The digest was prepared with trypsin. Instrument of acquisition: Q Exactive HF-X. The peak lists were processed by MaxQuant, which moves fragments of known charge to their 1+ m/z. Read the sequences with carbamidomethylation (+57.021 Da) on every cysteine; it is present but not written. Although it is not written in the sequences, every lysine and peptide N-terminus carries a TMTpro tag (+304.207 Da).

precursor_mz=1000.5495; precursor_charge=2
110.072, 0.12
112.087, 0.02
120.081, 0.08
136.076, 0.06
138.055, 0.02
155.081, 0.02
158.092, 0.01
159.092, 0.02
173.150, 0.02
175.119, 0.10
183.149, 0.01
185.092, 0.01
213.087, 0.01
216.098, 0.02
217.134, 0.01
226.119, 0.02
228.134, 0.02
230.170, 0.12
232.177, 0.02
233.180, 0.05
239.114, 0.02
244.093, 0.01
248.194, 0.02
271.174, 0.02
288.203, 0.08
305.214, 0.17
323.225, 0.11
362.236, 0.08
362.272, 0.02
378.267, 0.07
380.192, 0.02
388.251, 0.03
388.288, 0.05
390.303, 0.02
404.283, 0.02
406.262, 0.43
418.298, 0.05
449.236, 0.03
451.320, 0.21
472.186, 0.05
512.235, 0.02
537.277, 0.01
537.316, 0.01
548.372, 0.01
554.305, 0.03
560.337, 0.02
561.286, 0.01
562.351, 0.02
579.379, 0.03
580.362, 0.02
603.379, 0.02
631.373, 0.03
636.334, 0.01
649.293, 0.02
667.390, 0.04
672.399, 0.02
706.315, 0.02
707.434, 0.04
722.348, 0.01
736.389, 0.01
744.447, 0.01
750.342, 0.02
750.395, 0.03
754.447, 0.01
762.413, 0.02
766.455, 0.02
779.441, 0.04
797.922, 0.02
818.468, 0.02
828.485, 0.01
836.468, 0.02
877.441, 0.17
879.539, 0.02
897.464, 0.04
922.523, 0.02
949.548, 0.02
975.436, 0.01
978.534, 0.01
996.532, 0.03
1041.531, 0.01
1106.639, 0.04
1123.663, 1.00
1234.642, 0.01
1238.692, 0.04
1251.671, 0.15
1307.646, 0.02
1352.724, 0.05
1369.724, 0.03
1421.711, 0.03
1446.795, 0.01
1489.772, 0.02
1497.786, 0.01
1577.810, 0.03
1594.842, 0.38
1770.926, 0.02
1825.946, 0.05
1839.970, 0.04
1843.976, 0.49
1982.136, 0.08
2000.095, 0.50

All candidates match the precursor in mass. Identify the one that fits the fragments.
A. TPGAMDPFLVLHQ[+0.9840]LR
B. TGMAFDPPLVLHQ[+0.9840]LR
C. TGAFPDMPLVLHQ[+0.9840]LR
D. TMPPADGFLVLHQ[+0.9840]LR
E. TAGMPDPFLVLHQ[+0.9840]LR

A, namely TPGAMDPFLVLHQ[+0.9840]LR. Per candidate, the matched b and y ions number 19 for A, 11 for B, 11 for C, 11 for D and 15 for E.

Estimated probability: 98%
What each peak is:
* 110.072 = immonium H
* 112.087 = immonium R-17
* 120.081 = immonium F
* 155.081 = int PG
* 158.092 = y1-17
* 175.119 = y1
* 185.092 = int DP-28
* 213.087 = int DP
* 226.119 = int PGA
* 271.174 = y2-17
* 288.203 = y2
* 305.214 = intact tag
* 378.267 = a1
* 380.192 = int LHQ[+0.9840]
* 406.262 = b1
* 472.186 = int PGAMD
* 537.277 = y4-17
* 554.305 = y4
* 560.337 = b3
* 603.379 = a4
* 631.373 = b4
* 667.390 = y5
* 762.413 = b5
* 766.455 = y6
* 797.922 = y14(2+)
* 877.441 = b6
* 879.539 = y7
* 1106.639 = y9-17
* 1123.663 = y9
* 1234.642 = b9
* 1238.692 = y10
* 1369.724 = y11
* 1446.795 = b11
* 1497.786 = y13
* 1577.810 = y14-17
* 1594.842 = y14
* 2000.095 = prec